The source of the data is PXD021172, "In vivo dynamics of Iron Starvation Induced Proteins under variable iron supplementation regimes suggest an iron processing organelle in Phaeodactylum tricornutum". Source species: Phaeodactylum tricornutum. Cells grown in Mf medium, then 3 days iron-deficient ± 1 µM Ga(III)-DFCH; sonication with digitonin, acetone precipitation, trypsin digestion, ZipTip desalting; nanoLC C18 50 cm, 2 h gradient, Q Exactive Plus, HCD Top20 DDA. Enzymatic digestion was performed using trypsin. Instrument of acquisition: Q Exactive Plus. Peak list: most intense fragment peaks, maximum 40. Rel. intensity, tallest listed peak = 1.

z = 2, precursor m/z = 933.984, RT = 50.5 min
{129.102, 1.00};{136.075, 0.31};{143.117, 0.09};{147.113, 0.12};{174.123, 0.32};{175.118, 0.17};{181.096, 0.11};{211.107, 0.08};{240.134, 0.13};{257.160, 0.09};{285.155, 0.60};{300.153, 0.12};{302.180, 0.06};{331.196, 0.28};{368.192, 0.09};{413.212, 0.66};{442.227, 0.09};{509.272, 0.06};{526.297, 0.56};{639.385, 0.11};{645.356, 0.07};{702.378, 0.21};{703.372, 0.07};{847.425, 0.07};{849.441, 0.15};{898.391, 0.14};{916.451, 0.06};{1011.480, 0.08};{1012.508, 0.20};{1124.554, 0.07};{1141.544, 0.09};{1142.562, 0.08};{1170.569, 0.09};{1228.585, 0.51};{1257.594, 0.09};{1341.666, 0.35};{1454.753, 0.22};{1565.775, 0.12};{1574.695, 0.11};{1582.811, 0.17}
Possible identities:
1) [Carbamidomethyl]-VQQLISEYFGGKEPSK	more likely than not
Measured neutral mass: 1865.953 Da
Interpreted peaks:
129.102	a1
136.075	immonium Y
147.113	y1
257.160	a2
285.155	b2
331.196	y3
413.212	b3
442.227	y4-H2O
509.272	b4-NH3
526.297	b4
639.385	b5
645.356	y6
702.378	y7
847.425	y15-NH3²⁺
849.441	y8
1012.508	y9
1141.544	y10
1228.585	y11
1341.666	y12
1454.753	y13
1565.775	y14-NH3
1582.811	y14